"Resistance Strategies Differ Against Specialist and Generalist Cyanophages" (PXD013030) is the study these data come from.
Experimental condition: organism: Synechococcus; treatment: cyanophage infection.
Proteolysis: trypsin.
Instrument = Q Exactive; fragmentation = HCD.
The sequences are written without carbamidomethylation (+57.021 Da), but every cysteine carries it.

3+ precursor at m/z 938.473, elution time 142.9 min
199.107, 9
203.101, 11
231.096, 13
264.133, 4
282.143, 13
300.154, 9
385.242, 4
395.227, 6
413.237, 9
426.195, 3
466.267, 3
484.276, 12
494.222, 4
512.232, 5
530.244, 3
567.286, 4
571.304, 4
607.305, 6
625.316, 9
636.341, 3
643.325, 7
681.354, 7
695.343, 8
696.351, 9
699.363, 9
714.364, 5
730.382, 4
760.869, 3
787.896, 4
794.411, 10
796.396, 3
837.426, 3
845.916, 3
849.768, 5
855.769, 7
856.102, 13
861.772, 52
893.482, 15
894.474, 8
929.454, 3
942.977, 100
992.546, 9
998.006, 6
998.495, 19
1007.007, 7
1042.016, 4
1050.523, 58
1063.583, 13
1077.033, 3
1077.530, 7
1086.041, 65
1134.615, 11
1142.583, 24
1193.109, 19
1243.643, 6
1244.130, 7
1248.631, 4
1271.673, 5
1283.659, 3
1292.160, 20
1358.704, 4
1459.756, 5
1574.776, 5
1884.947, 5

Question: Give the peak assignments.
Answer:
567.29 y4
695.34 y5 +Q
794.41 y6 +V
893.48 y7 +V
992.55 y8 +V
1063.58 y9 +A
1134.62 y10 +A
1271.67 y11 +H
636.34 y11++
1358.70 y12 +S
1459.76 y13 +T
730.38 y13++
1574.78 y14 +D
787.90 y14++
837.43 y15++ +V
1884.95 y17 +PN
942.98 y17++
1007.01 y18++ +Q
1050.52 y19++ +S
1086.04 y20++ +A
1142.58 y21++ +L
1193.11 y22++ +T
1292.16 y24++ +PT
861.77 y24+++
231.10 b2 +TE
530.24 b5 +PTT
643.33 b6 +L
714.36 b7 +A
929.45 b9 +SQ
998.01 y18-H2O++
998.50 y18-NH3++
1042.02 y19-NH3++
1077.03 y20-H2O++
1077.53 y20-NH3++
512.23 b5-H2O
625.32 b6-H2O
696.35 b7-H2O
203.10 a2
300.15 a3
199.11 int. PT
413.24 int. PTTL
426.20 int. PNVD
484.28 int. PTTLA
571.30 int. PTTLAS

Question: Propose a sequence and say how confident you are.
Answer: TEPTTLASQPNVDTSHAAVVVQQTYR
How sure: very strong, 99%